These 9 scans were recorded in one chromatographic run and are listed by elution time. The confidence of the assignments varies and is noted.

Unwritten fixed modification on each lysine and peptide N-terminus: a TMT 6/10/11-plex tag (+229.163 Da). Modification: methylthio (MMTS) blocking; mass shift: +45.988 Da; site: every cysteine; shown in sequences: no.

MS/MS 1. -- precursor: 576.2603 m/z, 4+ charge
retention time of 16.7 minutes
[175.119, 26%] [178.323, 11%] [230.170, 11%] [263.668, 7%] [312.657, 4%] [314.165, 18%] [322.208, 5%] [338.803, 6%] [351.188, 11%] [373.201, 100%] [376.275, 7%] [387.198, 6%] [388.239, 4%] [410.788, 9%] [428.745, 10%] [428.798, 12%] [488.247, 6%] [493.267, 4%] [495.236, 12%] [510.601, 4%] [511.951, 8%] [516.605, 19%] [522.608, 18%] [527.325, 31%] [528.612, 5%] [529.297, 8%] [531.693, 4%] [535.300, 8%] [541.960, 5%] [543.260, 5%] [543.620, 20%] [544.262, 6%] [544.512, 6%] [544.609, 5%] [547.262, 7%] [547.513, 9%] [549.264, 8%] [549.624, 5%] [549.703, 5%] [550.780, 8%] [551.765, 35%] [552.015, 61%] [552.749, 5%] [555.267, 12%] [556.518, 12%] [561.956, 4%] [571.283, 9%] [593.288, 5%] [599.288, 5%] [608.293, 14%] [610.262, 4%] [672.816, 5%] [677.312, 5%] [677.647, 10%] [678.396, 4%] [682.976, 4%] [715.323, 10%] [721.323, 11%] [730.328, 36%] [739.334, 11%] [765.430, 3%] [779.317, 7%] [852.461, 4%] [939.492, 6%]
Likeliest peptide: ASVRGSS[Phospho]EDDEDTRTPDR
Posterior probability: 55%
Alternatives: ASVRGS[Phospho]SEDDEDTRTPDR (40%)
Peak identities (best match): {"373.20": "y6^2", "552.02": "p-98^4 M+1", "730.33": "b12-98^2", "551.77": "p-98^4", "175.12": "y1", "314.17": "y5-17^2", "608.29": "b10-98^2", "495.24": "y8^2", "230.17": "tag ion", "428.75": "b7-98^2", "550.78": "b9-98^2", "779.32": "b12^2", "488.25": "y4", "387.20": "y3", "552.75": "y9^2", "322.21": "b4^2", "672.82": "b11-98^2", "388.24": "b2", "493.27": "b8-98^2", "610.26": "y10^2"}

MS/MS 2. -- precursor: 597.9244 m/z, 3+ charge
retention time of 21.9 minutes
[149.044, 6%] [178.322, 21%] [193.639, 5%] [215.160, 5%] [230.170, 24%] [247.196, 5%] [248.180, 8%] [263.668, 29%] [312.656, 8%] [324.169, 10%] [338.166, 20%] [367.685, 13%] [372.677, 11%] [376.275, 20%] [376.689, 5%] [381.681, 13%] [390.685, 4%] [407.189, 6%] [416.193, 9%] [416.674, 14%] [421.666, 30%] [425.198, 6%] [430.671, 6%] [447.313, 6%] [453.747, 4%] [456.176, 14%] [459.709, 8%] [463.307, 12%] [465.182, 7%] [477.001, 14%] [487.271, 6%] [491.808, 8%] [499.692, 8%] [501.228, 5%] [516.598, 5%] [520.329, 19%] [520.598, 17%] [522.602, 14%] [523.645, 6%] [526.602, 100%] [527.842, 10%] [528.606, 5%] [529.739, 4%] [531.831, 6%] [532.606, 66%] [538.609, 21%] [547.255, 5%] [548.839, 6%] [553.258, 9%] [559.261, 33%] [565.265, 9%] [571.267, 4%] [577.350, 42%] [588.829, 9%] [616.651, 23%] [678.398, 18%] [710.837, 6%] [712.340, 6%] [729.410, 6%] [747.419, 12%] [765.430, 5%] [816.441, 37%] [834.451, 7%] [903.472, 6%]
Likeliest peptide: RAS[Phospho]CSS[Phospho]STGGSK
Posterior probability: 70%
Alternatives: RAS[Phospho]CS[Phospho]SSTGGSK (20%); RAS[Phospho]CSSS[Phospho]TGGSK (10%)
Peak identities (best match): {"577.35": "y4", "421.67": "b5-18^2", "263.67": "b3-98^2", "230.17": "tag ion", "338.17": "b4-98^2", "376.28": "y1", "520.33": "y3", "678.40": "y5", "381.68": "b5-98^2", "747.42": "y6-18", "463.31": "y2", "565.27": "p-98^3", "312.66": "b3^2", "834.45": "y7-98", "465.18": "b6-98^2", "430.67": "b5^2", "193.64": "b1^2", "765.43": "y6", "501.23": "y8-18^2"}

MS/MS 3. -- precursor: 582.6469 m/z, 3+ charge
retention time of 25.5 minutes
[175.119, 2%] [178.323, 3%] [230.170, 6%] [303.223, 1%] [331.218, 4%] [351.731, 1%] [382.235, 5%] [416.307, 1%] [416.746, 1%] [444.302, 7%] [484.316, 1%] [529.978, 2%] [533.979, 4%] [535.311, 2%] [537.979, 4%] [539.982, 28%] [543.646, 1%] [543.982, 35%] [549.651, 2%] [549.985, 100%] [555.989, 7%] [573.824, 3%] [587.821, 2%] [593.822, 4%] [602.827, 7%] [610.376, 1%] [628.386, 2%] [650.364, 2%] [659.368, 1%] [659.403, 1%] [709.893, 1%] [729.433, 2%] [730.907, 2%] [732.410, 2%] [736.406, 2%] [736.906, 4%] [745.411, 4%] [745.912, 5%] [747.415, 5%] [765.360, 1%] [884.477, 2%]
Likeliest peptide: TLPSTSS[Phospho]SGSKR
Posterior probability: 75%
Alternatives: TLPSTSSS[Phospho]GSKR (10%); TLPSTS[Phospho]SSGSKR (10%)
Peak identities (best match): {"549.99": "p-98^3", "444.30": "b2", "602.83": "y10-98^2", "230.17": "tag ion", "382.24": "y5^2", "331.22": "b1", "175.12": "y1", "628.39": "b4", "729.43": "b5", "416.31": "a2", "659.37": "y11-98^2", "416.75": "y6-98^2", "610.38": "b4-18", "659.40": "y4-17", "303.22": "a1"}

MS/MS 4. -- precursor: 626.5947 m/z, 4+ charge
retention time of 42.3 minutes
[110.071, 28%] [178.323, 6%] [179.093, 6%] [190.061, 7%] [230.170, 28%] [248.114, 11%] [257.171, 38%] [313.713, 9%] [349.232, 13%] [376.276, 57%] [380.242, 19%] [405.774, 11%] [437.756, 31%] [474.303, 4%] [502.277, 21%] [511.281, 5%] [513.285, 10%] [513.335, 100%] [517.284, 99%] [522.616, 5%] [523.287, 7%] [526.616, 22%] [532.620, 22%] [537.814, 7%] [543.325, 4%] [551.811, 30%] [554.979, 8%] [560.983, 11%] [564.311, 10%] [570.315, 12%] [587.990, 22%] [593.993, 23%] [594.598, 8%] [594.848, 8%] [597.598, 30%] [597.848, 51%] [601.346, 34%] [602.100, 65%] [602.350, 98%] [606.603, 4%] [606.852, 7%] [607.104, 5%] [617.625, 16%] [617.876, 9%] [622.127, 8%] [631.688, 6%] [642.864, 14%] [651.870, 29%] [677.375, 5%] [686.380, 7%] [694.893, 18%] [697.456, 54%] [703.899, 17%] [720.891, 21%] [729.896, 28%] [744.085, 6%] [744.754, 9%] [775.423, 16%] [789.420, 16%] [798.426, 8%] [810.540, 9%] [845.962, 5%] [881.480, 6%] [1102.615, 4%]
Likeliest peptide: KGDDEVVTS[Phospho]SHLAIHK
Posterior probability: 50%
Alternatives: KGDDEVVT[Phospho]SSHLAIHK (40%); KGDDEVVTSS[Phospho]HLAIHK (10%)
Peak identities (best match): {"513.34": "y2", "602.35": "p-98^4 M+1", "602.10": "p-98^4", "376.28": "y1", "697.46": "y4", "257.17": "y2^2", "601.35": "b7^2", "437.76": "b4^2", "551.81": "b6^2", "651.87": "b8^2", "230.17": "tag ion", "729.90": "b10-98^2", "110.07": "imm H", "502.28": "b5^2", "380.24": "b3^2", "642.86": "b8-18^2", "349.23": "y4^2", "405.77": "y5^2", "313.71": "y3^2", "810.54": "y5", "798.43": "b11-98^2", "686.38": "b9-98^2", "474.30": "y6^2", "1102.62": "b6"}

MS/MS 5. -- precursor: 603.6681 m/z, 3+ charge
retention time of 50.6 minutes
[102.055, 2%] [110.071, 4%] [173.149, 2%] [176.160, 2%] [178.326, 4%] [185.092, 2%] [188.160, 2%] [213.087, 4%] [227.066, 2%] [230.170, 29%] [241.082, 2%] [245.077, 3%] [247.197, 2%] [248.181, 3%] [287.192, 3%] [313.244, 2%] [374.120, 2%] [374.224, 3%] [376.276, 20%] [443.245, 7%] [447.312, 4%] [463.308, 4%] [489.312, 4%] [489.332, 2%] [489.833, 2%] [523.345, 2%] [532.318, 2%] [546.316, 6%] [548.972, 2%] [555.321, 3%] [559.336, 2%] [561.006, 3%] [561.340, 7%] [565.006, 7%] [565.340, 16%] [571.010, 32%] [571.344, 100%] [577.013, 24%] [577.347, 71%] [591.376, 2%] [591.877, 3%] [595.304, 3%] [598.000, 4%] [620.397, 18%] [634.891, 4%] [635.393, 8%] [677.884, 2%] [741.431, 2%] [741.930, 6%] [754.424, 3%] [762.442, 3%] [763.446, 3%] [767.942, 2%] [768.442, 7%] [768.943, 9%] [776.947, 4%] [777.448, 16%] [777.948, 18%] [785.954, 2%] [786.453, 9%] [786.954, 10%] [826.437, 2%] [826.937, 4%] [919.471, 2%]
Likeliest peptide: GSS[Phospho]SGFKPFK
Posterior probability: 90%
Peak identities: {"571.01": "p-98^3", "230.17": "tag ion", "376.28": "y1", "620.40": "y3", "443.25": "b3-98", "546.32": "b7-98^2", "634.89": "y7^2", "595.30": "b7^2", "591.88": "y6^2 M+1", "287.19": "b1", "374.22": "b2", "591.38": "y6^2", "489.83": "y4^2 M+1", "489.33": "y4^2", "523.35": "y2"}

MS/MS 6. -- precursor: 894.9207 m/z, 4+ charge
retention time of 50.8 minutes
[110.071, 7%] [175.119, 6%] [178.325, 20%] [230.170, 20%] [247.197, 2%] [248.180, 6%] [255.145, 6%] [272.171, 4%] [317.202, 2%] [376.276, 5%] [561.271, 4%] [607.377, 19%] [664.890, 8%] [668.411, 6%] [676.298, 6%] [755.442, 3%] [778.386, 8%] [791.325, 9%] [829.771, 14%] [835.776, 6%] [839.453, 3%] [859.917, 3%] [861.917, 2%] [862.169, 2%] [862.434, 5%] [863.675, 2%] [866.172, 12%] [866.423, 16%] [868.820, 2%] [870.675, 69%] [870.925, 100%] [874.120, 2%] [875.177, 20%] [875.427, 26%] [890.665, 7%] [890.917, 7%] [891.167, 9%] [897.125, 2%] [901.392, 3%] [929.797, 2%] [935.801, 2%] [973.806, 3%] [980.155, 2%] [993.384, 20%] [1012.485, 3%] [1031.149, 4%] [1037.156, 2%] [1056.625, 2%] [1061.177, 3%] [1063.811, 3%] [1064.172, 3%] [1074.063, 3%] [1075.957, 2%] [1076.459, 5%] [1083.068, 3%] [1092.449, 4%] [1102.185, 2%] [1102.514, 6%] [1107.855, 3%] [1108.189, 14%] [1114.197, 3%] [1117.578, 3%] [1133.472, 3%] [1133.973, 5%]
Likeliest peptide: SEDDDSDVHS[Phospho]PRYSFSDDTKSPLSVPR
Posterior probability: 70%
Alternatives: SEDDDSDVHSPRYS[Phospho]FSDDTKSPLSVPR (25%)
Peak identities (best match): {"230.17": "tag ion", "993.38": "b7", "607.38": "y9^2", "891.17": "p-17^4 M+2", "791.33": "b5", "664.89": "y10^2", "890.92": "p-17^4 M+1", "890.67": "p-17^4", "110.07": "imm H", "668.41": "y6", "175.12": "y1", "676.30": "b4", "255.15": "y2-17", "1133.97": "b18-98^2 M+1", "1076.46": "b17-98^2 M+1", "561.27": "b3", "272.17": "y2", "1092.45": "b8", "901.39": "b14-98^2", "755.44": "y7", "839.45": "y13^2", "1133.47": "b18-98^2", "1075.96": "b17-98^2", "317.20": "b1"}

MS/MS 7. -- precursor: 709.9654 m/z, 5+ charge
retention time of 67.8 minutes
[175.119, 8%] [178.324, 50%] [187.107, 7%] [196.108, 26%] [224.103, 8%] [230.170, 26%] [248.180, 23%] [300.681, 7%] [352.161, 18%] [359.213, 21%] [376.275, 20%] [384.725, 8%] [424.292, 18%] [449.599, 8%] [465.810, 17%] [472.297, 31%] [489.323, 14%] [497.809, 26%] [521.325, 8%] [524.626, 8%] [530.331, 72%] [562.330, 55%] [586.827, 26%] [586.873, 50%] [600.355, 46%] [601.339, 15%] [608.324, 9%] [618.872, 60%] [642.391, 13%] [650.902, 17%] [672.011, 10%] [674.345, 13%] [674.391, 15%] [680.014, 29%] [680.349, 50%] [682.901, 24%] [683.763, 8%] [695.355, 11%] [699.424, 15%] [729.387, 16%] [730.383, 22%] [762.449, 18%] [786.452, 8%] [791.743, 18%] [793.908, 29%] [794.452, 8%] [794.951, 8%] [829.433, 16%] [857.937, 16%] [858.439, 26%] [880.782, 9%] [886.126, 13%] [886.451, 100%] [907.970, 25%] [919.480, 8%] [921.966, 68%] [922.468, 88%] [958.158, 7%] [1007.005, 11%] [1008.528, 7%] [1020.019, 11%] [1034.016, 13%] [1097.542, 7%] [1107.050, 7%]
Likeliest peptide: ELEEISERLEEAGGATS[Phospho]AQIEM[Oxidation]NKK
Posterior probability: 75%
Alternatives: ELEEISERLEEAGGAT[Phospho]SAQIEM[Oxidation]NKK (20%)
Peak identities (best match): {"886.45": "b14^2", "922.47": "b15^2 M+1", "530.33": "y5-64^2", "921.97": "b15^2", "618.87": "y6^2", "562.33": "y5^2", "586.87": "y6-64^2", "472.30": "b2", "793.91": "b11^2", "497.81": "y4^2", "858.44": "b13^2 M+1", "230.17": "tag ion", "682.90": "y7^2", "730.38": "b4", "359.21": "b1", "376.28": "y1", "424.29": "y3^2", "465.81": "y4-64^2", "650.90": "y7-64^2", "857.94": "b13^2", "829.43": "b12^2", "729.39": "b10^2", "674.39": "y7-17^2", "601.34": "b3", "1007.01": "b17-98^2", "608.32": "b8^2"}

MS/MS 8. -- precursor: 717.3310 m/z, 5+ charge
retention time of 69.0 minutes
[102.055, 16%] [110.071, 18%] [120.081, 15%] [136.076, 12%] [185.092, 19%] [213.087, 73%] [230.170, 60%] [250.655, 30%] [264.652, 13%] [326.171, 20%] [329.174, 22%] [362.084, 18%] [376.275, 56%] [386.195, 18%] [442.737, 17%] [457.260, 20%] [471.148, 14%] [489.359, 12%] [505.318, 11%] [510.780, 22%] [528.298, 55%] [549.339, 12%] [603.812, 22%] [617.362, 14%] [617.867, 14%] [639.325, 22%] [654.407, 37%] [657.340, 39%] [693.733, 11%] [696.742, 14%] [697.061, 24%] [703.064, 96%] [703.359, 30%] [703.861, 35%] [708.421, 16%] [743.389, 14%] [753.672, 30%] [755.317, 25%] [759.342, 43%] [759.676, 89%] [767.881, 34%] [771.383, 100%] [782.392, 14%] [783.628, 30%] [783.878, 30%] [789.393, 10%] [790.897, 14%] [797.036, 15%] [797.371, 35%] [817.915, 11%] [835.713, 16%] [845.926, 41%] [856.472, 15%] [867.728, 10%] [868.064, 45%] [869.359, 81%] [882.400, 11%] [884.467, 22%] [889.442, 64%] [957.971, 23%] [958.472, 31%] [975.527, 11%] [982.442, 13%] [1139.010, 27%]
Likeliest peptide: SAS[Phospho]AENIPDLPCDHSGVEGAAGELCPERK
Posterior probability: 70%
Alternatives: S[Phospho]ASAENIPDLPCDHSGVEGAAGELCPERK (25%)
Peak identities (best match): {"771.38": "b6-98", "759.68": "y19^3 M+1", "869.36": "b6", "213.09": "PD internal", "889.44": "y15^2", "230.17": "tag ion", "376.28": "y1", "528.30": "b4-98", "759.34": "y19^3", "845.93": "y14^2", "657.34": "b5-98", "797.37": "y20^3 M+1", "703.86": "y11^2 M+1", "767.88": "y12^2", "958.47": "y16^2 M+1", "703.36": "y11^2", "755.32": "b5", "957.97": "y16^2", "603.81": "y8^2", "510.78": "y6^2", "884.47": "b7-98", "639.33": "y9^2", "326.17": "IPD internal", "457.26": "b3-98", "185.09": "PD-28 internal", "110.07": "imm H", "362.08": "PCD internal", "102.06": "imm E", "797.04": "y20^3", "982.44": "b7", "867.73": "y22^3"}

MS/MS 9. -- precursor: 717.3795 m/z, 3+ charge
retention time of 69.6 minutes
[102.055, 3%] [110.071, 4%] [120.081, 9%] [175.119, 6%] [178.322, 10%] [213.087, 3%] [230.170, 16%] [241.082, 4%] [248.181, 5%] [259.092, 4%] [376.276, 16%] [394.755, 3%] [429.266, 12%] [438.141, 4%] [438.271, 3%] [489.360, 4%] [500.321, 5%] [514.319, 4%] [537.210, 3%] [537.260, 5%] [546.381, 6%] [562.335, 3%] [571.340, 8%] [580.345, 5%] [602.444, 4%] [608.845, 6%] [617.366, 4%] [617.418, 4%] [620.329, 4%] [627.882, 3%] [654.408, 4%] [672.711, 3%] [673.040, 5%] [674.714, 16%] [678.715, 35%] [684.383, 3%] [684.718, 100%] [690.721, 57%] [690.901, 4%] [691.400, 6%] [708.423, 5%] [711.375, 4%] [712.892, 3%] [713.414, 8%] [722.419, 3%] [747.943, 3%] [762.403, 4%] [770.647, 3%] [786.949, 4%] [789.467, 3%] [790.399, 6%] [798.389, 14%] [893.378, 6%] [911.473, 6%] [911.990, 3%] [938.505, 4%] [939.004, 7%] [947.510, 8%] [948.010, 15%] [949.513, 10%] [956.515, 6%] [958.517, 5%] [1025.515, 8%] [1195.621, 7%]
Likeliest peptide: GKGSS[Phospho]GLNLGNFFASR
Posterior probability: 90%
Alternatives: GKGS[Phospho]SGLNLGNFFASR (5%)
Peak identities (best match): {"684.72": "p-98^3", "230.17": "tag ion", "798.39": "y7", "429.27": "b5-98^2", "120.08": "imm F", "713.41": "b11-98^2", "1025.52": "y9", "571.34": "b8-98^2", "1195.62": "y11", "911.47": "y8", "175.12": "y1", "711.38": "p-18^3", "514.32": "b7-98^2", "786.95": "b12-98^2", "620.33": "b8^2", "762.40": "b11^2", "627.88": "b9-98^2", "394.76": "b4^2"}

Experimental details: The sample derives from Mus musculus. Sample conditions: strain: C57BL/6J; material: quadriceps muscle; extract: TiO2 phosphopeptide enrichment (acetyl-lysine flow-through); sex: male; mixed groups: young, aged, aged + Corylin, pooled reference. Protein digestion was performed with trypsin. The peptides were measured on Orbitrap Fusion Lumos.